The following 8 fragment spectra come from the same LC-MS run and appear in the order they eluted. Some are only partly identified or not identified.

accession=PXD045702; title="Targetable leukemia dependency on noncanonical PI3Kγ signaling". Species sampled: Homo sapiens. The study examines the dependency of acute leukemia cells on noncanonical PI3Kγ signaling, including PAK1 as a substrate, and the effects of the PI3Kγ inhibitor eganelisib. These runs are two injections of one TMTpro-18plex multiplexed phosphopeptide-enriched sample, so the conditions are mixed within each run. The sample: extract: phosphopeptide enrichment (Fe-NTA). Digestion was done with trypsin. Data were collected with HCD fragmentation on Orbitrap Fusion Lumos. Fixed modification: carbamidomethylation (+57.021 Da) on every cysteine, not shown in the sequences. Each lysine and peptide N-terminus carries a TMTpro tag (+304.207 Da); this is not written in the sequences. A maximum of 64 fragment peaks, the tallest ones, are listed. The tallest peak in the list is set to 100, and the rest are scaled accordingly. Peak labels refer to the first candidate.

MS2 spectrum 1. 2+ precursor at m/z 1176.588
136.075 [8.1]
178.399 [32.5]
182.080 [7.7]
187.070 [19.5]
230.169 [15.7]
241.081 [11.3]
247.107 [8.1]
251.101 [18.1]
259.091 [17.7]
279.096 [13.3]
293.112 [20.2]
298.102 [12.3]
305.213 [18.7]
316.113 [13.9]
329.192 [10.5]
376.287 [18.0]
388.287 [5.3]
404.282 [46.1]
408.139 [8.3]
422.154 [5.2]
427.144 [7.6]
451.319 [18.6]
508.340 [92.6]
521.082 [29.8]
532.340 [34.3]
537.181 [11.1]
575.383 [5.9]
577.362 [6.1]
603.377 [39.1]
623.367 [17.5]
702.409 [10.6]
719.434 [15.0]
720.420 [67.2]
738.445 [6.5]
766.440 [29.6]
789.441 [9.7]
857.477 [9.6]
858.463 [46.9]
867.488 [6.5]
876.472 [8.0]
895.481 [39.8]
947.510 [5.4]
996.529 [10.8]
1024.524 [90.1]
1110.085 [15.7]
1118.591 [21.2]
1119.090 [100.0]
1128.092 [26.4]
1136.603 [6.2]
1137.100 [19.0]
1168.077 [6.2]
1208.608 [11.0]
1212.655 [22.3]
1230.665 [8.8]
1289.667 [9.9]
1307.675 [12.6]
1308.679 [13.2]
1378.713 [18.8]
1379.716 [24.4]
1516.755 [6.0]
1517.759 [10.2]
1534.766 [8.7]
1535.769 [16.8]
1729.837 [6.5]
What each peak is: 451.319 y1 +K, 508.340 y2 +G, 623.367 y3 +N[Deamidated], 720.420 y4 +P, 404.282 b1 +V, 532.340 b2 +Q, 603.377 b3 +A, 766.440 b4 +Y, 895.481 b5 +E, 1024.524 b6 +E, 1208.608 b8 +PS, 1307.675 b9 +V, 1378.713 b10 +A, 702.409 y4-H2O, 789.441 y5-H3PO4, 876.472 y6-H3PO4, 947.510 y7-H3PO4, 1230.665 y10-H3PO4, 1289.667 b9-H2O, 1534.766 b12-H3PO4, 376.287 a1, 575.383 a3, 738.445 a4, 867.488 a5, 996.529 a6, 1168.077 p-NH3^2, 241.081 internal EE-H2O, 259.091 internal EE, 293.112 internal YE, 422.154 internal YEE, 136.075 immonium Y, 305.213 intact tag, 1308.679 b9 M+1, 1379.716 b10 M+1
Plausible peptides:
- VQAYEEPSVASS[Phospho]PN[Deamidated]GK (0.90)

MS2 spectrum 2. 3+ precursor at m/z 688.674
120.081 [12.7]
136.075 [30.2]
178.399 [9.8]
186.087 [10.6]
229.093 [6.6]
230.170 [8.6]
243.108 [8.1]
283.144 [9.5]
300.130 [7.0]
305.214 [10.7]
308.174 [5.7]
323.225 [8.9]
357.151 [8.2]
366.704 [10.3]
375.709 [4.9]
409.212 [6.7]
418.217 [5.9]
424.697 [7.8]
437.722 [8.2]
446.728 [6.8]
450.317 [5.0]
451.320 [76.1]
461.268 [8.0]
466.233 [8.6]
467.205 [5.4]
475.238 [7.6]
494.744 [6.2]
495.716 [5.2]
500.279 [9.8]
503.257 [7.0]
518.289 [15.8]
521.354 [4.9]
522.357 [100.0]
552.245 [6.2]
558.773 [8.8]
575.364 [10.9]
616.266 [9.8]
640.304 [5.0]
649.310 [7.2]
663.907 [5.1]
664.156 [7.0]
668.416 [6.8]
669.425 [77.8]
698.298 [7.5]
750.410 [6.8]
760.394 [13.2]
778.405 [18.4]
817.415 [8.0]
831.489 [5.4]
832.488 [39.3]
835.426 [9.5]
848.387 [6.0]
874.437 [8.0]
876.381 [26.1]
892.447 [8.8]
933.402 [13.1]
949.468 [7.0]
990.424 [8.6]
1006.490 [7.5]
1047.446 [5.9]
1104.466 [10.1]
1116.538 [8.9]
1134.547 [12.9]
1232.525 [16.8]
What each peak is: 451.320 y1 +K, 522.357 y2 +A, 669.425 y3 +F, 832.488 y4 +Y, 616.266 b3 +S[Phospho]SG, 876.381 b5 +PY, 933.402 b6 +G, 990.424 b7 +G, 1047.446 b8 +G, 1104.466 b9 +G, 1232.525 b10 +Q, 461.268 b2-H3PO4, 518.289 b3-H3PO4, 778.405 b5-H3PO4, 835.426 b6-H3PO4, 892.447 b7-H3PO4, 949.468 b8-H3PO4, 1006.490 b9-H3PO4, 1134.547 b10-H3PO4, 848.387 a5, 186.087 internal GQ, 229.093 internal GGGG, 243.108 internal GGQ, 300.130 internal GGGQ, 120.081 immonium F, 136.075 immonium Y, 305.214 intact tag
Plausible peptides:
- S[Phospho]SGPYGGGGQYFAK (0.80)
- SS[Phospho]GPYGGGGQYFAK (0.15)

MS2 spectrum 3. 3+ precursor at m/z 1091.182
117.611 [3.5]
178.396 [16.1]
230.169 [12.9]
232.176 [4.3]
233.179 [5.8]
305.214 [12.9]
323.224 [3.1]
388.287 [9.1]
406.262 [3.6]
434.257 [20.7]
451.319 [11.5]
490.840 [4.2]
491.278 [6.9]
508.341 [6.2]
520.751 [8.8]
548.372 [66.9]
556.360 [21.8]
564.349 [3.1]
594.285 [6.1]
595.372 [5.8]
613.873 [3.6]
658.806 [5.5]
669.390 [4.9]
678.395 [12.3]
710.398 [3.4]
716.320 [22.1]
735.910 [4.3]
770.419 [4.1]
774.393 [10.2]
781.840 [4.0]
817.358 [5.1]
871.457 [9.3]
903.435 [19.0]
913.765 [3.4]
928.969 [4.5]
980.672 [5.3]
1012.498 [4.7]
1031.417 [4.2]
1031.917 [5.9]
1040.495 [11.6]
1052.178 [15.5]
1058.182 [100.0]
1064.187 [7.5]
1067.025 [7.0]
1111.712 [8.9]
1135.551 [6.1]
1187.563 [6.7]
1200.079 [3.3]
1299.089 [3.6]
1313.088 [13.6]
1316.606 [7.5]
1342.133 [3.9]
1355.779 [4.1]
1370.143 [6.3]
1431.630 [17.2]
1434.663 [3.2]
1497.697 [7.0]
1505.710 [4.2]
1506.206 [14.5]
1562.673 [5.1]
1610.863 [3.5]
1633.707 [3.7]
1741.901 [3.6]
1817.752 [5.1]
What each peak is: 451.319 y1 +K, 548.372 y2 +P, 980.672 y3 +K, 490.840 y3^2, 1111.712 y4 +M, 556.360 y4^2, 613.873 y5^2 +D, 1355.779 y6 +E, 678.395 y6^2, 735.910 y7^2 +D, 434.257 b1 +E, 491.278 b2 +G, 774.393 b5 +PGE, 903.435 b6 +E, 1040.495 b7 +H, 520.751 b7^2, 1187.563 b8 +F, 594.285 b8^2, 1316.606 b9 +E, 658.806 b9^2, 1431.630 b10 +D, 716.320 b10^2, 1562.673 b11 +M, 781.840 b11^2, 1633.707 b12 +A, 817.358 b12^2, 669.390 y6-H2O^2, 770.419 y8-H3PO4^2, 1610.863 y9-H3PO4, 1741.901 y10-H3PO4, 871.457 y10-H3PO4^2, 928.969 y11-H3PO4^2, 1067.025 y13-H3PO4^2, 1135.551 y14-H3PO4^2, 1200.079 y15-H3PO4^2, 1370.143 y19-H3PO4^2, 1817.752 b14-H3PO4, 1031.417 b16-H3PO4^2, 1313.088 b18-H3PO4^2, 406.262 a1, 1012.498 a7, 1058.182 p-H3PO4^3, 564.349 internal MK, 305.214 intact tag, 1031.917 b16-H3PO4^2 M+1
Plausible peptides:
- EGPGEEHFEDMAS[Phospho]DEDMKPK via the M+1 peak (0.99)

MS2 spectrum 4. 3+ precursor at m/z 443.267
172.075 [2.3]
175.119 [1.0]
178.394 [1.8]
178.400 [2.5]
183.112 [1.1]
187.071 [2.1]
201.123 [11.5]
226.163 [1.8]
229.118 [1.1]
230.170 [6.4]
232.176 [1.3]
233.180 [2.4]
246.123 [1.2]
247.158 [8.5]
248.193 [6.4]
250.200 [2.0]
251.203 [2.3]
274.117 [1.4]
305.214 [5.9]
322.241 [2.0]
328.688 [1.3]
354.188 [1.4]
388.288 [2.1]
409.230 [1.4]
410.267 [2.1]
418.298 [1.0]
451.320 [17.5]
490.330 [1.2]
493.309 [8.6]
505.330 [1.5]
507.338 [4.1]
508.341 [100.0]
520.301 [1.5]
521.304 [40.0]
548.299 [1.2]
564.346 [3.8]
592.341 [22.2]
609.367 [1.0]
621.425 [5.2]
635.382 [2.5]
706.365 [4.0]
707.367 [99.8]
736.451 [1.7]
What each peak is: 451.320 y1 +K, 226.163 y1^2, 508.341 y2 +G, 621.425 y3 +I, 736.451 y4 +D, 521.304 b2 +S[Dehydrated]F, 592.341 b3 +A, 707.367 b4 +D, 490.330 y2-H2O, 493.309 a2, 564.346 a3, 187.071 internal AD, 201.123 internal DI-CO, 229.118 internal DI, 305.214 intact tag
Plausible peptides:
- S[Dehydrated]FADIGK (0.90)

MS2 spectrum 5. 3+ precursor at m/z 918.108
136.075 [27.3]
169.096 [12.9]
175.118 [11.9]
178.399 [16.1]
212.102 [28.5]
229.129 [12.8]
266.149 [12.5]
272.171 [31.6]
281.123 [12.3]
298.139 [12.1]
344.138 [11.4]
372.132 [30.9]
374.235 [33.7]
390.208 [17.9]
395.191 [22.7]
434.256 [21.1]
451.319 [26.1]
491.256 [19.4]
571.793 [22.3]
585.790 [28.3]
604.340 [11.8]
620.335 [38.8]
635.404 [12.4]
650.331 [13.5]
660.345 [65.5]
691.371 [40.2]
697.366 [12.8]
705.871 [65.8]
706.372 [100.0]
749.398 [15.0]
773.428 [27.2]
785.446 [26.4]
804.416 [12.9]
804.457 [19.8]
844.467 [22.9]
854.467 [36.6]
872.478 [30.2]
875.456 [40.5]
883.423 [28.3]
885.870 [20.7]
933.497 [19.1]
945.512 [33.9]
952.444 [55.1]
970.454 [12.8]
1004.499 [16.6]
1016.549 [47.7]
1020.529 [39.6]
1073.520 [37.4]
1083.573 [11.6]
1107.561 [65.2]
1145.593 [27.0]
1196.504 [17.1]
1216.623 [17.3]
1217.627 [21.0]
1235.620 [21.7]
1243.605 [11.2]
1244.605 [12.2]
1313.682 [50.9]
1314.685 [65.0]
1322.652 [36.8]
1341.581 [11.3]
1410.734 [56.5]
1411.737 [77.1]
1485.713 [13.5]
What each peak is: 175.118 y1 +R, 272.171 y2 +P, 660.345 y6, 773.428 y7 +L, 844.467 y8 +A, 945.512 y9 +T, 1016.549 y10 +A, 1145.593 y11 +E, 1216.623 y12 +A, 1313.682 y13 +P, 1410.734 y14 +P, 705.871 y14^2, 883.423 b5, 970.454 b6 +S, 1341.581 b9 +PNC, 785.446 b5-H3PO4, 872.478 b6-H3PO4, 952.444 b6-H2O, 1083.573 b8-H3PO4, 1243.605 b9-H3PO4, 266.149 internal PPA, 298.139 internal PAE, 372.132 internal PNC, 395.191 internal PPAE, 706.372 y14^2 M+1, 1217.627 y12 M+1, 1244.605 b9-H3PO4 M+1, 1314.685 y13 M+1, 1411.737 y14 M+1
Plausible peptides:
- S[Phospho]PTNVSPNCPPAEATALPFSGPR via the M+1 peak (0.90)
- SPT[Phospho]NVSPNCPPAEATALPFSGPR via the M+1 peak (0.10)

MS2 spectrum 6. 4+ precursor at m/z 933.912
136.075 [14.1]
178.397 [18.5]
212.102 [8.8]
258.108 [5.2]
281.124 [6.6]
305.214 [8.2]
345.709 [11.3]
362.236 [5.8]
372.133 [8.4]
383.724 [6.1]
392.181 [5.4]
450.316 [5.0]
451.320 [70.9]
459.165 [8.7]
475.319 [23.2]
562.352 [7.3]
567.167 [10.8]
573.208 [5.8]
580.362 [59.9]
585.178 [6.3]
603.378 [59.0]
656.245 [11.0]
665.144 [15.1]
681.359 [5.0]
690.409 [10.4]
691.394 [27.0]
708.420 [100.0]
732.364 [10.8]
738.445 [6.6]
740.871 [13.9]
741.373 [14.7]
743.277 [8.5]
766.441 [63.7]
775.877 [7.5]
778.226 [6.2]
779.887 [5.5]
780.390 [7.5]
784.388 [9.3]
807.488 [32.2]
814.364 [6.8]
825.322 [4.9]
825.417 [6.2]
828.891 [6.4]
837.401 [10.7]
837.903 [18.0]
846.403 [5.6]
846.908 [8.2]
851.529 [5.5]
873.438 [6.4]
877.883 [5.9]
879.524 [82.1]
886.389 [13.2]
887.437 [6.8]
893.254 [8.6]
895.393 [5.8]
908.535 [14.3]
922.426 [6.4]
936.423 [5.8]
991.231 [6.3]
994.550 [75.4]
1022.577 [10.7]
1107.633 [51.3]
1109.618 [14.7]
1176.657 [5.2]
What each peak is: 451.320 y1 +K, 580.362 y2 +E, 708.420 y3 +Q, 807.488 y4 +V, 908.535 y5 +T, 1022.577 y6 +N, 1109.618 y7 +S, 740.871 y10^2 +PNC, 362.236 b1 +G, 475.319 b2 +I, 603.378 b3 +Q, 766.441 b4 +Y, 879.524 b5 +I, 994.550 b6 +D, 1107.633 b7 +L, 562.352 y2-H2O, 690.409 y3-H2O, 691.394 y3-NH3, 345.709 y3-H2O^2, 732.364 y10-NH3^2, 1176.657 b8-H2O, 738.445 a4, 851.529 a5, 212.102 internal PN, 258.108 internal QE, 372.133 internal PNC, 392.181 internal YID, 459.165 internal PNCS, 573.208 internal PNCSN, 136.075 immonium Y, 305.214 intact tag, 741.373 y10^2 M+1
Plausible peptides:
- GIQYIDLSS[Phospho]DS[Phospho]EDVVS[Phospho]PNCSNTVQEK (0.40)
- GIQYIDLS[Phospho]SDS[Phospho]EDVVS[Phospho]PNCSNTVQEK (0.25)
- GIQYIDLS[Phospho]S[Phospho]DSEDVVS[Phospho]PNCSNTVQEK (0.25)
- GIQYIDLS[Phospho]S[Phospho]DS[Phospho]EDVVSPNCSNTVQEK (0.05)

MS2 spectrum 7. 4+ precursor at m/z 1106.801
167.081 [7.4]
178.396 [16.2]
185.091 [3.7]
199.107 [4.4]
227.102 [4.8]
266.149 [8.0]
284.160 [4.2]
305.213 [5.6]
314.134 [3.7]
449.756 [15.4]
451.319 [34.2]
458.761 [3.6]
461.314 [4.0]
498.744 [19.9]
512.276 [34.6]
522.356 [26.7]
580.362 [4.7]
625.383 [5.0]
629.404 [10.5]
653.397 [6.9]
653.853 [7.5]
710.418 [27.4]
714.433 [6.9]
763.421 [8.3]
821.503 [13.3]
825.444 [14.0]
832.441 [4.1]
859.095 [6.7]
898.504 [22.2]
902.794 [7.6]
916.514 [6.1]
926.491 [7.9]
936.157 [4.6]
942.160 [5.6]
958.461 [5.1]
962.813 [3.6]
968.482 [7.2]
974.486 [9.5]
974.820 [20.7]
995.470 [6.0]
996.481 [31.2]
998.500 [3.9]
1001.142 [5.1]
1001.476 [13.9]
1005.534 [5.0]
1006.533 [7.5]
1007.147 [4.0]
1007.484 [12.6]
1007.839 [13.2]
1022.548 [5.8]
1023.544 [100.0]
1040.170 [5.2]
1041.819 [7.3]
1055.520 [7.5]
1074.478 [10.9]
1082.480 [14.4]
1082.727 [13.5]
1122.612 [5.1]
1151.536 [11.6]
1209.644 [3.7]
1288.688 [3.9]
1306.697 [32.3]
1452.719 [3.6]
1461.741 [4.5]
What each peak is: 451.319 y1 +K, 522.356 y2 +A, 653.397 y3 +M, 710.418 y4 +G, 825.444 y5 +N[Deamidated], 926.491 y6 +T, 1023.544 y7 +P, 512.276 y7^2, 1122.612 y8 +V, 1209.644 y9 +S, 1306.697 y10 +P, 653.853 y10^2, 461.314 b1 +R, 996.481 b6, 498.744 b6^2, 763.421 b8^2 +PK, 1007.147 b22^3, 1040.170 b23^3 +V, 1005.534 y7-H2O, 1288.688 y10-H2O, 629.404 b3-H3PO4, 898.504 b6-H3PO4, 449.756 b6-H3PO4^2, 714.433 b8-H3PO4^2, 1055.520 b14-H3PO4^2, 968.482 a6, 167.081 internal PS-H2O, 185.091 internal PS, 199.107 internal PT, 266.149 internal VPS-H2O, 284.160 internal VPS, 314.134 internal PTN[Deamidated], 305.213 intact tag, 1007.484 b22^3 M+1
Plausible peptides:
- RVS[Phospho]GPDPKPGSNCS[Phospho]PAQSVLSEVPSVPTN[Deamidated]GMAK (0.90)

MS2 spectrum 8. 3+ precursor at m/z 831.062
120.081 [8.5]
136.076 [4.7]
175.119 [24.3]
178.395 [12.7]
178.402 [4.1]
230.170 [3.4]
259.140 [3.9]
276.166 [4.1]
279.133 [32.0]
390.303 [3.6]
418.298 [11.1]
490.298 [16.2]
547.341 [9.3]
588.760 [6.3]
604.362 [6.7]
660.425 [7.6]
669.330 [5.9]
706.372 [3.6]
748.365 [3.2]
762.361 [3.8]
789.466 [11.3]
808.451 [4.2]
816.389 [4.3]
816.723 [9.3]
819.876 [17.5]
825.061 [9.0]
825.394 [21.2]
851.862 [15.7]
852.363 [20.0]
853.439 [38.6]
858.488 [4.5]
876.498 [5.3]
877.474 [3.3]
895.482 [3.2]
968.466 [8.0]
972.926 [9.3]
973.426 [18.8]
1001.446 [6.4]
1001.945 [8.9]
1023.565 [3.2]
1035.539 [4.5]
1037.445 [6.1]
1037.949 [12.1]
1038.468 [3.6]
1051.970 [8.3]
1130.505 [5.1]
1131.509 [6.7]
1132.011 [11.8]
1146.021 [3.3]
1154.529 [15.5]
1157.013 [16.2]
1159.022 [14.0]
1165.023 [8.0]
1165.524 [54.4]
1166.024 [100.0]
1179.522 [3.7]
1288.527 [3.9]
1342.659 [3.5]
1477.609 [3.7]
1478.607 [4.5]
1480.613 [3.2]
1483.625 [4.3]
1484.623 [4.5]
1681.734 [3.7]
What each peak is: 175.119 y1 +R, 276.166 y2 +T, 490.298 y4 +TL, 706.372 y6 +SE, 853.439 y7 +F, 968.466 y8 +D, 588.760 y10^2 +GE[Cation:Na], 851.862 y14^2, 972.926 y16^2 +IE, 1037.445 y17^2 +E, 418.298 b1 +I, 547.341 b2 +E, 660.425 b3 +I, 789.466 b4 +E, 876.498 b5 +S, 1023.565 b6 +F, 259.140 y2-NH3, 1288.527 y11-NH3, 858.488 b5-H2O, 390.303 a1, 825.061 p-H2O^3, 825.394 p-NH3^3, 120.081 immonium F, 136.076 immonium Y, 852.363 y14^2 M+1, 973.426 y16^2 M+1, 1037.949 y17^2 M+1
Plausible peptides:
- IEIESFYEGEDFSETLTR, carrying a sodium ion in place of a proton (+21.982 Da) at an undetermined site (0.90)